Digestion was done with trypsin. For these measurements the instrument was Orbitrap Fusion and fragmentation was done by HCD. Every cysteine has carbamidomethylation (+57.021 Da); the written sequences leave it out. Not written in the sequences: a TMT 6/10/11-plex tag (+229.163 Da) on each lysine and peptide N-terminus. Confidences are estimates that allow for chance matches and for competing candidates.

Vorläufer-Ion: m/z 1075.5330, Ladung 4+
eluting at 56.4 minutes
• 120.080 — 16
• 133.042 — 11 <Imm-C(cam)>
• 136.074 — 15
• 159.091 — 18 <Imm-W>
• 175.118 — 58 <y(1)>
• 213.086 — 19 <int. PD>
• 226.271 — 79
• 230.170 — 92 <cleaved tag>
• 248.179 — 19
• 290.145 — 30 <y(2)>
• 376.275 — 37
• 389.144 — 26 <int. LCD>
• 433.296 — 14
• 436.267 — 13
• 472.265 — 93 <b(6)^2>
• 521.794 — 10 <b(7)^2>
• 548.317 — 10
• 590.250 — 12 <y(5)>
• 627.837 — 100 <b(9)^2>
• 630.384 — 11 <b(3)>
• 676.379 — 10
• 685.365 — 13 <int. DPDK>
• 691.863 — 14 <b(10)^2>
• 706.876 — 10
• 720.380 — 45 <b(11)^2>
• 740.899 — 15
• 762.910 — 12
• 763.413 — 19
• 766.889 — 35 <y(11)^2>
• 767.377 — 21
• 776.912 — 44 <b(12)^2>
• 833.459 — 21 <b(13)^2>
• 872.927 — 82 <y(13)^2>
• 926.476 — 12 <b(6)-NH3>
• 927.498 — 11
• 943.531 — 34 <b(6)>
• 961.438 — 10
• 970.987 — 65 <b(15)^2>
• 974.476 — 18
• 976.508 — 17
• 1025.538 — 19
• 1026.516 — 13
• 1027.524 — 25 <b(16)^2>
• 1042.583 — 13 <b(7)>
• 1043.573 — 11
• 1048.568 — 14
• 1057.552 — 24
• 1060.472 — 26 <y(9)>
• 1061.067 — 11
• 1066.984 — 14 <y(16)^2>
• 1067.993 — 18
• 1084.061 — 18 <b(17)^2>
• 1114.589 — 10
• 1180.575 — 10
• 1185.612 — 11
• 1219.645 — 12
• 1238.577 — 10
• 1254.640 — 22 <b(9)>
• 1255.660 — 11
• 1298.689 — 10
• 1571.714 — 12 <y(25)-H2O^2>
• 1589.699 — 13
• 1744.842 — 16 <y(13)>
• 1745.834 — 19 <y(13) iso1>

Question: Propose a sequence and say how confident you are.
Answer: IMRPTDVPDQGLLCDLLWSDPDKDVQGWGENDR (very high)

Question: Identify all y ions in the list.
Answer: y1, y2, y5, y9, y11, y13 and y16.

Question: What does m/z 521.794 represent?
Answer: Ion b(7)^2 is the peak at m/z 521.794: the first 7 residues (IMRPTDV), charge 2+.

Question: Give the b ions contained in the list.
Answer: b3, b6, b7, b9, b10, b11, b12, b13, b15, b16 and b17.

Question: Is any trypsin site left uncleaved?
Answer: n = 1; after K23.